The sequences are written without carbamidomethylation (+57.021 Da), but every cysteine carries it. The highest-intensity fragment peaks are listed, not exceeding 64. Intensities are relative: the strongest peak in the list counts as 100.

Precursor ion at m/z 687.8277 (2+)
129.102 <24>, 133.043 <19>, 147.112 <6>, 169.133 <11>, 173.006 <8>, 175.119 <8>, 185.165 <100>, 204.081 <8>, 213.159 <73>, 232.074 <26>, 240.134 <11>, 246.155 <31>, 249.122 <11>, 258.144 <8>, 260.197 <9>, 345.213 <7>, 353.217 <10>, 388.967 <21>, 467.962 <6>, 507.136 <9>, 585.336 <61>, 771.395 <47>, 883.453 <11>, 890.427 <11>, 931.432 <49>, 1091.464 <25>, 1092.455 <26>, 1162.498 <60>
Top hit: VIACCGEPLEAR (99%)
Monoisotopic mass: 1373.6432 Da | Mass error: -1.7 ppm | Share of listed intensity explained: 74% | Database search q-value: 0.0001 | Order taken from the database: V1-I2, G6-E7, P8-E10
Marked peaks:
* 133.043 = imm C(cam)
* 175.119 = y1+
* 185.165 = a2+
* 204.081 = internal AC-CO
* 213.159 = b2+
* 232.074 = internal AC
* 246.155 = y2+
* 507.136 = internal CCGE
* 585.336 = y5+
* 771.395 = y7+
* 931.432 = y8+
* 1091.464 = y9+
* 1162.498 = y10+

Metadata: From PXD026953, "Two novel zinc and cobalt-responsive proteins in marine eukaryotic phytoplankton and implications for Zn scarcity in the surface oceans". Experimental condition: organism: Thalassiosira pseudonana; strain: CCMP1335; material: whole cells; treatment: zinc added (no cobalt); time: log phase; medium: EDTA-buffered trace metal seawater medium. The protein sample was treated with trypsin for digestion. Instrument: Q Exactive.